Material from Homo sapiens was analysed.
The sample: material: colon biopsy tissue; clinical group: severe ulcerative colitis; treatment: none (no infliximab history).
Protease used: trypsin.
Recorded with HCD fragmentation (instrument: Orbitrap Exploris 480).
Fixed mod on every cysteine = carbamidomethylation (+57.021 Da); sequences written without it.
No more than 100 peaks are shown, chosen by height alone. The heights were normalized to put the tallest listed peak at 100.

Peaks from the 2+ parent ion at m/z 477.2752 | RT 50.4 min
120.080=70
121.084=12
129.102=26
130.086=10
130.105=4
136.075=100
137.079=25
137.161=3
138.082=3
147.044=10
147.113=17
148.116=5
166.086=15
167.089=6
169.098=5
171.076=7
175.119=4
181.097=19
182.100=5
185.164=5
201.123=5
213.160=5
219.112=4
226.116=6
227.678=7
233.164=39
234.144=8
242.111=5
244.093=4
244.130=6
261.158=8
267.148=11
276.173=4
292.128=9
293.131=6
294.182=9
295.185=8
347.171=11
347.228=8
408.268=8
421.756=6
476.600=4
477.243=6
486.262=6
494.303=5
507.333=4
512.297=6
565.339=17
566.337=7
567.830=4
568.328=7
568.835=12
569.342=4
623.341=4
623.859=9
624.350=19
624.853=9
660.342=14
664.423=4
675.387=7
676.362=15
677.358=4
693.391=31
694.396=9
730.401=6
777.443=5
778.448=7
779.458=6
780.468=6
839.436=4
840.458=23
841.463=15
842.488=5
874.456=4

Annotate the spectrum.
{"120.08": "imm(F)", "121.08": "imm(F) iso1", "129.10": "y1-H2O+", "130.09": "y1-NH3+", "130.11": "y1-H2O+ iso1", "147.11": "y1+", "148.12": "y1+ iso1", "233.16": "a2+", "234.14": "y2+", "261.16": "b2+", "347.17": "internal FQA", "347.23": "y3+", "565.34": "y5+", "675.39": "y6-H2O+", "676.36": "y6-NH3+", "693.39": "y6+", "694.40": "y6+ iso1", "840.46": "y7+", "841.46": "y7+ iso1"}

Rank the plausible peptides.
- IFQAFLSK, 99%

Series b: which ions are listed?
b2.

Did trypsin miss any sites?
No, none.